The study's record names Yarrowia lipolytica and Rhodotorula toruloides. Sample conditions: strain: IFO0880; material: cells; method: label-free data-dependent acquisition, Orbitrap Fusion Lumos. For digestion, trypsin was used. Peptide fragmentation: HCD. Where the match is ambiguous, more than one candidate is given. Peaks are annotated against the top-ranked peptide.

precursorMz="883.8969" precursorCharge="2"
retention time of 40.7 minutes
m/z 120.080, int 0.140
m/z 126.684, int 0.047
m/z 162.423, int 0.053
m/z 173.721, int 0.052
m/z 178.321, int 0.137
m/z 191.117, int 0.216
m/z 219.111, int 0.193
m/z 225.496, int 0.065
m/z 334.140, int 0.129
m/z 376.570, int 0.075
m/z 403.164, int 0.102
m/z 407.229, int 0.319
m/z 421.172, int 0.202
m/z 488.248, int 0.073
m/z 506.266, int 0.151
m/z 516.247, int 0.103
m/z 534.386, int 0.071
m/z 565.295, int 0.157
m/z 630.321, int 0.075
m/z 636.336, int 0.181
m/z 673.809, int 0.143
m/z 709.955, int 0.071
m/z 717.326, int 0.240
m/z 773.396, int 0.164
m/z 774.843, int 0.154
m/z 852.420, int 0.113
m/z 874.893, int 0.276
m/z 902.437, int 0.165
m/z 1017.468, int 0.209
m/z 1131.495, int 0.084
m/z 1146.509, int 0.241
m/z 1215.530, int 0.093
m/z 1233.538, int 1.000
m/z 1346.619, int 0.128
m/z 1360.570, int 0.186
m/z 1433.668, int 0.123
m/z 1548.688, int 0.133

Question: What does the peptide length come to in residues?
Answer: Peptide length = 16 residues.

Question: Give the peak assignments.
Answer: y3 = 407.23; y5 = 565.30; y6 = 636.34; y7 = 773.40; y8 = 902.44; y9 = 1017.47; y10 = 1146.51; y11 = 1233.54; y12 = 1346.62; y12²⁺ = 673.81; y13 = 1433.67; y13²⁺ = 717.33; y14 = 1548.69; y14²⁺ = 774.84; b2 = 219.11; b3 = 334.14; b4 = 421.17; b13 = 1360.57; y11-H2O = 1215.53; b4-H2O = 403.16; b5-H2O = 516.25; a2 = 191.12; precursor-H2O²⁺ = 874.89; immonium F = 120.08

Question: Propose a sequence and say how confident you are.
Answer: AFDSLSEDEHAGTPYK
Confidence: 0.99